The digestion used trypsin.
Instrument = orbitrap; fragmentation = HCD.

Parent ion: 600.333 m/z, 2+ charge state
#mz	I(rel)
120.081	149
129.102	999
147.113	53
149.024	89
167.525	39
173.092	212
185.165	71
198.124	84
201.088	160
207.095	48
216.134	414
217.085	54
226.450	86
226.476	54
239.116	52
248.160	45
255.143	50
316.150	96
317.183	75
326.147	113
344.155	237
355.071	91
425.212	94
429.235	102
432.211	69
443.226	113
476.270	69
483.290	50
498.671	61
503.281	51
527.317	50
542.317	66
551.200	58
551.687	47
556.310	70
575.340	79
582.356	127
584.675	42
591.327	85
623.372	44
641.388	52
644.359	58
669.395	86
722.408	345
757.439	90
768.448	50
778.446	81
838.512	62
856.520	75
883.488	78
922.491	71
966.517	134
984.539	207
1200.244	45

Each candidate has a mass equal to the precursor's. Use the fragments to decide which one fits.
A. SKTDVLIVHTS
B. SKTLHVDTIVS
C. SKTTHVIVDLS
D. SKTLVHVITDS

A

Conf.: very strong, 99%
Ion assignments:
198.124	b_2-H2O
207.095	y_2
216.134	b_2
316.150	int TDV
317.183	b_3
326.147	y_3-H2O
344.155	y_3
425.212	y_4-H2O
429.235	int TDVL
432.211	b_4
443.226	y_4
556.310	y_5
591.327	p-H2O^2+
644.359	b_6
669.395	y_6
757.439	b_7
768.448	y_7
838.512	b_8-H2O
856.520	b_8
883.488	y_8
966.517	y_9-H2O
984.539	y_9